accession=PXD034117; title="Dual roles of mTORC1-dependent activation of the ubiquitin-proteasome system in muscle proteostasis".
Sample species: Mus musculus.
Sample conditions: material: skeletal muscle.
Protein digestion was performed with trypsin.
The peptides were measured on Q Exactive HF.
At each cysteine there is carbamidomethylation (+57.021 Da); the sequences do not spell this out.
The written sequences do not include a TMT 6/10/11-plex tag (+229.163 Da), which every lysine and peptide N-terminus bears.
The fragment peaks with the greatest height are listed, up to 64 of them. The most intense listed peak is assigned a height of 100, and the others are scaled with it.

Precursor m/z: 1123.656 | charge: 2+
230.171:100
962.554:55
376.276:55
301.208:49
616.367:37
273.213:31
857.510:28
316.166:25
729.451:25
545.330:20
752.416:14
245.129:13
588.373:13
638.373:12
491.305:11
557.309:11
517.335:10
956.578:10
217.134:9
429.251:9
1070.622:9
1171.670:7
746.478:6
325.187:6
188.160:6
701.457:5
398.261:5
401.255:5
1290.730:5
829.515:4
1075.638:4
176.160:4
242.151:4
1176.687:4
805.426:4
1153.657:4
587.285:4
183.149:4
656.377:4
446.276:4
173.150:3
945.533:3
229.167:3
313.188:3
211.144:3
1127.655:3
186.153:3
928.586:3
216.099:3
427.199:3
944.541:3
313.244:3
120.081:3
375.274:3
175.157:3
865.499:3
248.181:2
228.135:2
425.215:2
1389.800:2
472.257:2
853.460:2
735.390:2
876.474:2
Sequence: APFALQVNTLPLNFDK (0.99)
Molecular formula: C100[13C]8H170N22[15N]2O27; Monoisotopic mass: 2245.2876 Da; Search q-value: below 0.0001; Protein match: Pregnancy zone protein (Pzp, Q61838); Protein positions: 1358-1373; Organism: Mus musculus; Residues the ladder does not order: none
Peak labels: 376.276 = y(1)+ +K, 491.305 = y(2)+ +D, 638.373 = y(3)+ +F, 752.416 = y(4)+ +N, 865.499 = y(5)+ +L, 962.554 = y(6)+ +P, 1075.638 = y(7)+ +L, 1176.687 = y(8)+ +T, 1290.730 = y(9)+ +N, 1389.800 = y(10)+ +V, 301.208 = b(1)+ +A, 398.261 = b(2)+ +P, 545.330 = b(3)+ +F, 616.367 = b(4)+ +A, 729.451 = b(5)+ +L, 857.510 = b(6)+ +Q, 956.578 = b(7)+ +V, 1070.622 = b(8)+ +N, 1171.670 = b(9)+ +T, 735.390 = y(4)-NH3+, 944.541 = y(6)-H2O+, 945.533 = y(6)-NH3+, 1153.657 = b(9)-H2O+, 273.213 = a(1)+, 517.335 = a(3)+, 588.373 = a(4)+, 701.457 = a(5)+, 829.515 = a(6)+, 928.586 = a(7)+, 183.149 = int LP-CO, 211.144 = int LP, 216.099 = int NT, 217.134 = int PF-CO, 228.135 = int QV, 242.151 = int LQ, 245.129 = int PF, 313.188 = int ALQ, 316.166 = int PFA, 325.187 = int PLN, 429.251 = int PFAL, 472.257 = int PLNF, 557.309 = int PFALQ, 587.285 = int PLNFD, 656.377 = int PFALQV, 120.081 = imm F, 230.171 = whole tag